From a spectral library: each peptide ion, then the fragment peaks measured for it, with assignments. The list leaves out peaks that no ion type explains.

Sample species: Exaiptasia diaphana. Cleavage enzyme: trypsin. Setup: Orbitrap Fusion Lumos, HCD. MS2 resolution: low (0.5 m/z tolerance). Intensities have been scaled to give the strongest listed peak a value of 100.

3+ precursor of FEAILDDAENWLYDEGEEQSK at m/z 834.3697
120.07 | 40 "immonium F"
129.13 | 29 "y1-H2O"
130.14 | 34 "y1-NH3"
136.05 | 36 "immonium Y"
159.06 | 74 "immonium W"
234.16 | 24 "y2"
249.19 | 30 "a2"
277.20 | 40 "b2"
348.18 | 30 "b3"
461.18 | 19 "b4 or y8++"
491.28 | 26 "y4"
677.35 | 40 "y6"
806.46 | 28 "y7"
921.46 | 69 "y8"
922.39 | 38 "y8 iso1"
1004.58 | 19 "b9"
1067.51 | 20 "y9-NH3"
1084.50 | 100 "y9"
1085.48 | 46 "y9 iso1"
1197.57 | 26 "y10"
1198.62 | 20 "y10 iso1"
Assignment confidence: confident